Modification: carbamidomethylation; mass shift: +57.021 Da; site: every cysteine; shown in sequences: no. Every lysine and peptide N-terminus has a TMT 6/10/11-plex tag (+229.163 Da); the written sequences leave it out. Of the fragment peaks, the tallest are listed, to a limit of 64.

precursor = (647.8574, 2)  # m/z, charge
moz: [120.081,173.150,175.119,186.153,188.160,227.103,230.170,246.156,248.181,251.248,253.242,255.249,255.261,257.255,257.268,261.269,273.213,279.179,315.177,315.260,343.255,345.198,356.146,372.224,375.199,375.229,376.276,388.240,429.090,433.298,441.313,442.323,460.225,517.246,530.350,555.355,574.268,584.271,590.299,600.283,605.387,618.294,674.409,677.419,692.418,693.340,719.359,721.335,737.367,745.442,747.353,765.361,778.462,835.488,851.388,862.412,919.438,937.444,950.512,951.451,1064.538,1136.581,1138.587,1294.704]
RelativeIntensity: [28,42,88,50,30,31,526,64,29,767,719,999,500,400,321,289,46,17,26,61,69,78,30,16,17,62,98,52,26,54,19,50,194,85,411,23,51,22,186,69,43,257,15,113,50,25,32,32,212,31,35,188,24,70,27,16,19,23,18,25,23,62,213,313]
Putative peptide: DDGTFPGK (prob. 99%)
Modifications: only the fixed ones
Calculated monoisotopic mass: 1293.6971 Da
Precursor error: +2.5 ppm
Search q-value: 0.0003
From protein: Cytochrome c oxidase subunit (A0A3Q2DLF7)
Species: Cyprinodon variegatus
Observed mass: 1293.700 Da
Order not shown by the fragments: none
Annotation: 376.28 y1 | 433.30 y2 | 530.35 y3 | 677.42 y4 | 778.46 y5 | 835.49 y6 | 950.51 y7 | 345.20 b1 | 460.23 b2 | 517.25 b3 | 618.29 b4 | 765.36 b5 | 862.41 b6 | 919.44 b7 | 600.28 b4-H2O | 747.35 b5-H2O | 590.30 a4 | 737.37 a5 | 1294.70 precursor | 120.08 F immonium | 230.17 whole tag

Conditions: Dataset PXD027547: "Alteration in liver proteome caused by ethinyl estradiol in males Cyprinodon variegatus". Derived from Cyprinodon variegatus. Experimental condition: run type: fraction series; material: liver; sex: male; TMT mix: 5 ethinyl estradiol 100 ng/L pools and 5 solvent control (DMSO) pools; time: 7 days exposure. Proteins were digested with trypsin. Data acquired on LTQ Orbitrap Elite.